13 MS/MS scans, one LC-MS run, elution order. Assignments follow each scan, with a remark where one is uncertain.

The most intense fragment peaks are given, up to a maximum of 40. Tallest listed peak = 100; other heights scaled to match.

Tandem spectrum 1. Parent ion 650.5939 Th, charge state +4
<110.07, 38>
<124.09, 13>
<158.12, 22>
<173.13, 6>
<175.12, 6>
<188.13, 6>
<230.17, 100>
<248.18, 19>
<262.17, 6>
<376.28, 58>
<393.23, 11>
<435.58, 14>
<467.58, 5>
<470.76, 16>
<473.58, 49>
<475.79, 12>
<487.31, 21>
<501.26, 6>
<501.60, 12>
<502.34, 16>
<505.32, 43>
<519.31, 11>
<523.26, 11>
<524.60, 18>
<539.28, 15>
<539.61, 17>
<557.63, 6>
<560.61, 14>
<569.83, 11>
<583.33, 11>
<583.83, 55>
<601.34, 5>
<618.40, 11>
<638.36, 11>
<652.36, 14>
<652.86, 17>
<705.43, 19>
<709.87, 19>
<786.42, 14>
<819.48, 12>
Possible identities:
- (+229.16)-SEFK(+229.16)SEHDM(+15.99)NVNSLEK(+229.16) at M+2 (probable, 90%)
- (+229.16)-SEFK(+229.16)SEHDM(+15.99)N(+0.98)VNSLEK(+229.16) at M+1 (unlikely, 5%)
The 1 Da shift has two readings: isotope or deamidation.
Measured neutral mass: 2598.346 Da (M+2 peak)
Annotated peaks, assuming the first: y1 (376.28); y2 (505.32); y3 (618.40); y4 (705.43); y5 (819.48); b4^2 (475.79); b5^2 (519.31); b6^2 (583.83); b7^2 (652.36); b8^2 (709.87); b8^3 (473.58); b10^3 (560.61); y2-H2O (487.31); Imm-H (110.07); whole tag (230.17); b7^2 M+1 (652.86)

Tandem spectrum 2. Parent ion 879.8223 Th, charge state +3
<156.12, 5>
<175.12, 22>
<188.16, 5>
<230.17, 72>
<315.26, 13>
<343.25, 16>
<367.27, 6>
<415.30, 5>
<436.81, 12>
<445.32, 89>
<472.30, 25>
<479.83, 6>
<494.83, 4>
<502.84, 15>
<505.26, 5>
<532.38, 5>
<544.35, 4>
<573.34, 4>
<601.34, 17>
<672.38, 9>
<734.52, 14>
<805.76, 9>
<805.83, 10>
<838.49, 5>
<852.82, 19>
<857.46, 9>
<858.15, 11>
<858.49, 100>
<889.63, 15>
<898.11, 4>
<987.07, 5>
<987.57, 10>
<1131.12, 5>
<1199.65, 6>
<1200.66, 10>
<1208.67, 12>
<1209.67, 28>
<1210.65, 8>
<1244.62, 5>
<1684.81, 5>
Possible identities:
- (+229.16)-LEEAGGATSAQIEM(+15.99)N(+0.98)K(+229.16)K(+229.16)R (probable, 90%)
Measured neutral mass: 2636.445 Da
Annotated peaks: y1 (175.12); y2 (532.38); y3 (889.63); y3^2 (445.32); y4^2 (502.84); b1 (343.25); b2 (472.30); b3 (601.34); b4 (672.38); b7 (857.46); y3-NH3^2 (436.81); b15-CH4SO (1684.81); a1 (315.26); a3 (573.34); p-CH4SO^3 (858.49); whole tag (230.17)

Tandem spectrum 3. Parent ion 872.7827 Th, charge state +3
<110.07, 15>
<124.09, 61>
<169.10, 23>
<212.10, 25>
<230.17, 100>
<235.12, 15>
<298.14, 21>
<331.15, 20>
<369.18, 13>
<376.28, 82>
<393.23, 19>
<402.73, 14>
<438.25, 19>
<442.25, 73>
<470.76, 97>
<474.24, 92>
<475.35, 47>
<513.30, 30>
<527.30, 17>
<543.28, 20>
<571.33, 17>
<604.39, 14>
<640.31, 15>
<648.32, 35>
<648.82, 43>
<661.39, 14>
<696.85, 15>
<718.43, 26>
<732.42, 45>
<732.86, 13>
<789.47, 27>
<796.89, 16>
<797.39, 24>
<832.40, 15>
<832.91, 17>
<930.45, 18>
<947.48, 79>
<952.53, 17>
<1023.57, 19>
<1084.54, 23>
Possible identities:
- (+229.16)-GPYREDHPNPAEAYANEVK(+229.16) at M+1 (confident, 99%)
Measured neutral mass: 2615.326 Da (M+1 peak)
Annotated peaks: y1 (376.28); y2 (475.35); y3 (604.39); y4 (718.43); y5 (789.47); y6 (952.53); y7 (1023.57); b6 (947.48); b6^2 (474.24); b7 (1084.54); b9^2 (648.32); b10^2 (696.85); b12^2 (796.89); b13^2 (832.40); b6-NH3 (930.45); PA internal (169.10); PN internal (212.10); HP internal (235.12); PAE internal (298.14); PAEA internal (369.18); Imm-H (110.07); whole tag (230.17); b9^2 M+1 (648.82); b12^2 M+1 (797.39); b13^2 M+1 (832.91)

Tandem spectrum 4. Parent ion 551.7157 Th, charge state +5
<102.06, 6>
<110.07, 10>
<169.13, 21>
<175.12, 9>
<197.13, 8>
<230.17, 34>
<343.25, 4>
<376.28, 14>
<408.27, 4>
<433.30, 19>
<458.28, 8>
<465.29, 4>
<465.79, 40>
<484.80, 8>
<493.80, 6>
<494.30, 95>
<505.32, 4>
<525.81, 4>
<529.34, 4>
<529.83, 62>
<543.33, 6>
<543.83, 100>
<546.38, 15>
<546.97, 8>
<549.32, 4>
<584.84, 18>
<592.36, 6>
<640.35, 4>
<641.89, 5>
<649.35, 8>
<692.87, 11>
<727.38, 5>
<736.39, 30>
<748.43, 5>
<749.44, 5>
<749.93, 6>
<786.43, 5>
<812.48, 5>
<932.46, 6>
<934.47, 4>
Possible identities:
- (+229.16)-LDK(+229.16)DGVPVSSEAERHELGK(+229.16) at M+1 (confident, 99%)
Measured neutral mass: 2753.542 Da (M+1 peak)
Annotated peaks: y1 (376.28); y2 (433.30); y3 (546.38); y5 (812.48); y6^2 (484.80); y7^2 (549.32); y8^2 (584.84); y9^2 (649.35); y10^2 (692.87); y11^2 (736.39); b1 (343.25); b2 (458.28); b3^2 (408.27); b4^2 (465.79); b5^2 (494.30); b6^2 (543.83); b7^2 (592.36); b8^2 (641.89); y9-H2O^2 (640.35); y11-H2O^2 (727.38); VP-CO internal (169.13); VP internal (197.13); Imm-E (102.06); Imm-H (110.07); whole tag (230.17)

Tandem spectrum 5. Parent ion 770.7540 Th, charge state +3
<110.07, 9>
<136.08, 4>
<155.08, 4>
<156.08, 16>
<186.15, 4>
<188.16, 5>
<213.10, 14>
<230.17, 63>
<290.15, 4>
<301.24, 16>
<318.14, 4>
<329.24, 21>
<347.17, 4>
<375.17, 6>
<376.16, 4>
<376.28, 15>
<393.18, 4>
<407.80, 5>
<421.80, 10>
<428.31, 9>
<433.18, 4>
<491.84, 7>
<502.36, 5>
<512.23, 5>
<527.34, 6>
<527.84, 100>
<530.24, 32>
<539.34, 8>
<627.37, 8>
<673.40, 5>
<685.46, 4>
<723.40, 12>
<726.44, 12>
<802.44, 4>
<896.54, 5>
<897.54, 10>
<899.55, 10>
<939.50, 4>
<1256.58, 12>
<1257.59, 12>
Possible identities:
- (+229.16)-VVGK(+229.16)PDPEC(+57.02)EW(+15.99)YK(+229.16) (possible, 60%)
- (+229.16)-VVGK(+229.16)PDP(+15.99)EC(+57.02)EWYK(+229.16) (unlikely, 15%)
The doubt is over which residue is modified.
Measured neutral mass: 2309.240 Da
Annotated peaks, assuming the first: y1 (376.28); y2 (539.34); y7 (1256.58); b1 (329.24); b2 (428.31); b4^2 (421.80); b6^2 (527.84); y3-H2O (723.40); a1 (301.24); GK(+229.16)PD internal (627.37); Imm-Y (136.08); whole tag (230.17); y7 M+1 (1257.59)

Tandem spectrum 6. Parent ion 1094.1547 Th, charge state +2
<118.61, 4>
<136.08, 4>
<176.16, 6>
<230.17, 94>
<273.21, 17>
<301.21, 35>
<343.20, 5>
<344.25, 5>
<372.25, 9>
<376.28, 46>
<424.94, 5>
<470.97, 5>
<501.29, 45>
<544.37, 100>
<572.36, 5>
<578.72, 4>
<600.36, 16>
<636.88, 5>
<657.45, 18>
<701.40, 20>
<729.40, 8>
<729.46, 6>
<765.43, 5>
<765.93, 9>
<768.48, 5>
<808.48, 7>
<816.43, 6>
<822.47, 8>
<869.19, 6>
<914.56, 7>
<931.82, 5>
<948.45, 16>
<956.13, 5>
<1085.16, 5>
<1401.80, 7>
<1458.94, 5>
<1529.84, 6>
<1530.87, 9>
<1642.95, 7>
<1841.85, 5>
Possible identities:
- (+229.16)-AAEVESVK(+229.16)EQLPAK(+229.16) at M+1 (confident, 99%)
Measured neutral mass: 2186.295 Da (M+1 peak)
Annotated peaks: y1 (376.28); y3 (544.37); y4 (657.45); y6 (914.56); y9^2 (729.46); b1 (301.21); b2 (372.25); b3 (501.29); b4 (600.36); b5 (729.40); b6 (816.43); b8^2 (636.88); b9 (1401.80); b9^2 (701.40); b10 (1529.84); b10^2 (765.43); b11 (1642.95); y5-NH3 (768.48); a1 (273.21); a2 (344.25); a4 (572.36); whole tag (230.17); b10^2 M+1 (765.93)

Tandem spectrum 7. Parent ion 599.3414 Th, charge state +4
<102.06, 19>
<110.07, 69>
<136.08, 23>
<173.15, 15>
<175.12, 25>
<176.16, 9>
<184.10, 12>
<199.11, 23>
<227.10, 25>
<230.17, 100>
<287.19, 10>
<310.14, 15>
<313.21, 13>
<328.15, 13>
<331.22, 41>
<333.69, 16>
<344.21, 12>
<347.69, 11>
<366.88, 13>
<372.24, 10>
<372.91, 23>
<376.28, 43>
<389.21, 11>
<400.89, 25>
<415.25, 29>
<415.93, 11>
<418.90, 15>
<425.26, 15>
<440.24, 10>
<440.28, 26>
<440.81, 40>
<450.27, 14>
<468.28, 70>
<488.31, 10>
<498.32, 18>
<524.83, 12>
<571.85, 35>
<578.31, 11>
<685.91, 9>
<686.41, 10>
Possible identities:
- (+229.16)-THPETLDK(+100.02)FDK(+229.16)FK(+229.16) at M+1 (probable, 90%)
Measured neutral mass: 2393.336 Da (M+1 peak)
Annotated peaks: y1 (376.28); y3^2 (440.81); y4^2 (498.32); y5^2 (571.85); y6^2 (685.91); b1 (331.22); b2 (468.28); b4^2 (347.69); b2-H2O (450.27); b5-H2O^2 (389.21); a2 (440.28); PE-CO internal (199.11); PE internal (227.10); PET-H2O internal (310.14); PET internal (328.15); Imm-E (102.06); Imm-H (110.07); whole tag (230.17); y6^2 M+1 (686.41)

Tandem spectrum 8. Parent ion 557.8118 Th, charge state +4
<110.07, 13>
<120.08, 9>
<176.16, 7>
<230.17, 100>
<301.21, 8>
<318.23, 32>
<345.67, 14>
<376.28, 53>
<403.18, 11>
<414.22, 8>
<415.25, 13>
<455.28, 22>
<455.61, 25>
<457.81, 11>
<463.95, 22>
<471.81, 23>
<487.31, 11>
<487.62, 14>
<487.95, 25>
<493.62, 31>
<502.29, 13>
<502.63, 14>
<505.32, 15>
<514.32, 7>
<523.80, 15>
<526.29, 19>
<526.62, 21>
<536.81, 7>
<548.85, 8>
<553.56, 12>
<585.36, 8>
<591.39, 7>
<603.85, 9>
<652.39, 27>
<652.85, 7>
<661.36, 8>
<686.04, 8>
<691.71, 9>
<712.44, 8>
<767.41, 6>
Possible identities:
- (+229.16)-ANVAK(+229.16)PGLVDDFEK(+229.16) with a calcium ion in place of two protons (+37.947 Da) (unlocalised) (probable, 90%)
Measured neutral mass: 2227.218 Da
Annotated peaks: y1 (376.28); y2 (505.32); y3 (652.39); y4^2 (403.18); b1 (301.21); b2 (415.25); b3 (514.32); b4 (585.36); b5^2 (471.81); b7^2 (548.85); b10^2 (712.44); y2-H2O (487.31); p-NH3^4 (553.56); Imm-F (120.08); whole tag (230.17)

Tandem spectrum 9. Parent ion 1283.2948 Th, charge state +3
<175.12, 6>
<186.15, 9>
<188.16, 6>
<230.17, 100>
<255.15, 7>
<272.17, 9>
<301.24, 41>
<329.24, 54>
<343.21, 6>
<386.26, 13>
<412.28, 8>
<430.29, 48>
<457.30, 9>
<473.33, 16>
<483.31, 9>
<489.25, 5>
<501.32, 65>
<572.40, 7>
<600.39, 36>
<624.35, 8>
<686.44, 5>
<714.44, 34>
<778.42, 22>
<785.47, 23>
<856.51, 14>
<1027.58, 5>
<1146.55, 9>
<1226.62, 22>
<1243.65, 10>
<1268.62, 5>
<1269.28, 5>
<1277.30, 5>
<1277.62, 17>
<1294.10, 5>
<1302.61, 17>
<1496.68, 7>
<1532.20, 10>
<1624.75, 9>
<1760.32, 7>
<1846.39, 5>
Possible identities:
- (+229.16)-VTAVNAAGNSEPSEASNFISC(+57.02)REPSYTPGPPSAPR at M+1 (probable, 85%)
Measured neutral mass: 3846.863 Da (M+1 peak)
Annotated peaks: y1 (175.12); y2 (272.17); y3 (343.21); y6 (624.35); y8 (778.42); y12 (1226.62); y24^2 (1302.61); b1 (329.24); b2 (430.29); b3 (501.32); b4 (600.39); b5 (714.44); b6 (785.47); b7 (856.51); b9 (1027.58); b11 (1243.65); y2-NH3 (255.15); y24-NH3^2 (1294.10); b2-H2O (412.28); b3-H2O (483.31); a1 (301.24); a3 (473.33); a4 (572.40); a5 (686.44); whole tag (230.17)

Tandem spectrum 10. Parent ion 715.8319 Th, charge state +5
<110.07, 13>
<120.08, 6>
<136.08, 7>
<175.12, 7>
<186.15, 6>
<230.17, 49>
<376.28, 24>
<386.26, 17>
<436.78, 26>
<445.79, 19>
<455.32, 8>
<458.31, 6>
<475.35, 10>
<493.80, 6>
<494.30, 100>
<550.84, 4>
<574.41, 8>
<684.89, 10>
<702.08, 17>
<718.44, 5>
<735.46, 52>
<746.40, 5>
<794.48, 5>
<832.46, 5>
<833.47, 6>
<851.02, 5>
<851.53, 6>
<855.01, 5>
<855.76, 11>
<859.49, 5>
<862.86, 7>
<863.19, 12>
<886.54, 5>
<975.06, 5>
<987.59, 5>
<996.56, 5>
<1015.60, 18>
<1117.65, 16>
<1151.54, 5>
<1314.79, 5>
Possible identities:
- (+229.16)-GLK(+229.16)DDLFLAAK(+229.16)EDPK(+229.16)PSQEVVK(+229.16) at M+2 (probable, 90%)
Measured neutral mass: 3574.123 Da (M+2 peak)
Annotated peaks: y1 (376.28); y2 (475.35); y3 (574.41); y7 (1015.60); y9^2 (735.46); y17^3 (862.86); b4^2 (436.78); b5 (987.59); b5^2 (494.30); b6^2 (550.84); b13^3 (702.08); PK(+229.16) internal (455.32); Imm-F (120.08); whole tag (230.17); y17^3 M+1 (863.19)

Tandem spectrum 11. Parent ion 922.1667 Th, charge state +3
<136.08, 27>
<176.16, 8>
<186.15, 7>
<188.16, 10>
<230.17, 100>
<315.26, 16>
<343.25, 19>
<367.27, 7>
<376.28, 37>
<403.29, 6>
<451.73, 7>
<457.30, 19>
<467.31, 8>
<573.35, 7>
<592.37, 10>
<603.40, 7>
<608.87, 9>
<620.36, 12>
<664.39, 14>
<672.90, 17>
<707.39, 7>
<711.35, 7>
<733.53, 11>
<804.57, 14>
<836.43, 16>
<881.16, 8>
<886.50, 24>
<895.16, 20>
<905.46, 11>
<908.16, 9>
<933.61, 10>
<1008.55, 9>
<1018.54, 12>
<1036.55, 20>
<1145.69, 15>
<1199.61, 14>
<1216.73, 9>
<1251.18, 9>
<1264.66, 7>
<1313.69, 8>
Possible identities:
- (+229.16)-INYSESLYRQ(+0.98)AM(+15.99)EEAK(+229.16)K(+229.16) (likely, 80%)
- (+229.16)-INYSESLYRQAM(+15.99)EEAK(+229.16)K(+229.16) at M+1 (unlikely, 10%)
The 1 Da shift has two readings: isotope or deamidation.
Measured neutral mass: 2763.478 Da
Annotated peaks, assuming the first: y1 (376.28); y2 (733.53); y2^2 (367.27); y3 (804.57); y4 (933.61); y4^2 (467.31); b1 (343.25); b2 (457.30); b3 (620.36); b4 (707.39); b5 (836.43); b7 (1036.55); b8 (1199.61); y6-CH4SO (1145.69); y7-CH4SO (1216.73); b6-H2O (905.46); b7-H2O (1018.54); a1 (315.26); a3 (592.37); a7 (1008.55); Imm-Y (136.08); whole tag (230.17)

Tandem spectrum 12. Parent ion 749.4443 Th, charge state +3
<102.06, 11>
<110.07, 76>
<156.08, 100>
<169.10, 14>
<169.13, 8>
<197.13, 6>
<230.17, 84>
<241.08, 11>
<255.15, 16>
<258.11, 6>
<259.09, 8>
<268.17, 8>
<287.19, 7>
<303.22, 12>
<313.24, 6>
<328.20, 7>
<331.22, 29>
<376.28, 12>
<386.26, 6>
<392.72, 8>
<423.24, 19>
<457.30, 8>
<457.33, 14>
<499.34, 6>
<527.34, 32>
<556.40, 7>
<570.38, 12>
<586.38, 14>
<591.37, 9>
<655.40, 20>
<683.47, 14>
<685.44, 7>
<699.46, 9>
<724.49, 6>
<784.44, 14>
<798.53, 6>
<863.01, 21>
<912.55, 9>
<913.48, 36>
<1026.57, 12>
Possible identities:
- (+229.16)-TPVQEEIIEVK(+229.16)VPAVH (confident, 99%)
Measured neutral mass: 2245.311 Da
Annotated peaks: y1 (156.08); y2 (255.15); y4 (423.24); b1 (331.22); b3 (527.34); b4 (655.40); b5 (784.44); b6 (913.48); b7 (1026.57); b11^2 (863.01); b12^2 (912.55); a1 (303.22); a3 (499.34); PA internal (169.10); PV-CO internal (169.13); PV internal (197.13); EE-H2O internal (241.08); QE internal (258.11); EE internal (259.09); VPA internal (268.17); VK(+229.16) internal (457.33); VK(+229.16)V internal (556.40); EVK(+229.16) internal (586.38); EVK(+229.16)V internal (685.44); IEVK(+229.16) internal (699.46); Imm-E (102.06); Imm-H (110.07); whole tag (230.17)

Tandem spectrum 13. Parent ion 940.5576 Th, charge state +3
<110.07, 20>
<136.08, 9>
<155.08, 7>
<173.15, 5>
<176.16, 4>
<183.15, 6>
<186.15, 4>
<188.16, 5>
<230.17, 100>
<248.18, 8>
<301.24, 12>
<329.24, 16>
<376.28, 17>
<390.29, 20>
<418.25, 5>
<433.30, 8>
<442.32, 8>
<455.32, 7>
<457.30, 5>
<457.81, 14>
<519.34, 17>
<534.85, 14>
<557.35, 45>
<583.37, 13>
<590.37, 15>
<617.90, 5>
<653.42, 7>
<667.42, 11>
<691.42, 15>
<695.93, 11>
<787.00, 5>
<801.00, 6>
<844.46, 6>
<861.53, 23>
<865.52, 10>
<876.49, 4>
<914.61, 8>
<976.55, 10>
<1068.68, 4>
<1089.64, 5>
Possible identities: unknown
Measured neutral mass: 2818.651 Da

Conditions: The sample under study is from Mus musculus. The sample: strain: C57BL/6 background; material: tibialis anterior muscle; health: mixed: healthy and Duchenne muscular dystrophy models; time: 16 weeks of age; multiplexed genotypes: wild type, mdx, mdx52 (3 mice each); fraction: IEF fraction 71. The protease used was trypsin. Fragmentation was carried out by HCD, with Q Exactive as the instrument.